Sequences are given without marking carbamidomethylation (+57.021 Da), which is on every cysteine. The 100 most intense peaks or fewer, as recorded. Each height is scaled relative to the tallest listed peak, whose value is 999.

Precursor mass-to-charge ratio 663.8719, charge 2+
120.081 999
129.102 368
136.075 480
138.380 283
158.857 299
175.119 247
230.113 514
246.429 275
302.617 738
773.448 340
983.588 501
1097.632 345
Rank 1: TQNPLVDLIASR
How sure: 0.90
Elemental formula: C57H99N17O19
Error: -0.8 ppm
From protein: ATP phosphoribosyltransferase (ASPBRDRAFT_200732, A0A1L9U4X9)
Species: Aspergillus brasiliensis
Observed mass: 1325.729 Da
Fragment assignments: 175.12 = y1 | 230.11 = b2 | 773.45 = y7 | 983.59 = y9 | 1097.63 = y10

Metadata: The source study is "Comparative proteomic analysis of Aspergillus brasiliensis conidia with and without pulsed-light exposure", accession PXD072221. The sample is from Aspergillus brasiliensis CBS 101740. Sample details: strain: CBS 101740; material: conidia; treatment: pulsed light; dose: 1.24 J/cm2. The protein sample was treated with trypsin for digestion. Tandem mass spectra were obtained on Q Exactive HF.